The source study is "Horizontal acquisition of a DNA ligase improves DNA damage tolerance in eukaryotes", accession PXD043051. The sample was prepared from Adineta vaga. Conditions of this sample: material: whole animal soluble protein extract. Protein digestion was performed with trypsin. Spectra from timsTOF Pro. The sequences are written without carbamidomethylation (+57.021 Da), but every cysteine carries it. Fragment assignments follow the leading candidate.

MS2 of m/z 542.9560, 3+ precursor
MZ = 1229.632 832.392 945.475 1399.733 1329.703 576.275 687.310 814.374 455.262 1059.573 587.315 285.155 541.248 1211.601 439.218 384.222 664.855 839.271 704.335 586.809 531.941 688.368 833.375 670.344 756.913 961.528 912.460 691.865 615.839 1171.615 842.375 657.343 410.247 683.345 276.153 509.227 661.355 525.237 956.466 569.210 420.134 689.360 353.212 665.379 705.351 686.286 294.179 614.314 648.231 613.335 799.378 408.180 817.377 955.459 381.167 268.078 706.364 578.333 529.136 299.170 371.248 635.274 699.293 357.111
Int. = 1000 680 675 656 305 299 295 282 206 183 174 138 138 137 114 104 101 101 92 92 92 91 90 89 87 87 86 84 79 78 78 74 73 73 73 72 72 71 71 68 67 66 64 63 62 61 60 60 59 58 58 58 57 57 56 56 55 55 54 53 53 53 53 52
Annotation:
1229.632  y10
832.392  y6
945.475  y7
1399.733  y12
576.275  y4
687.310  y5-NH3
814.374  y6-H2O
455.262  b5
285.155  int. GNL
1211.601  y10-H2O
439.218  y3
384.222  int. VGNL
664.855  y11++
704.335  y5
586.809  y9++
756.913  y13++
691.865  y12-NH3++
1171.615  b11-NH3
276.153  y2
408.180  y6-NH3++
299.170  b3
Candidate: NLAVGNLLQQHYEK
Match confidence: 99%
Other contenders: none in contention
Molecular formula: C72H115N21O22
Theoretical neutral mass: 1625.8526 Da
Bonds covered: 11 of 13
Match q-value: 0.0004
Measured neutral mass: 1625.846 Da
Order taken from the database: N6-L7, E13-K14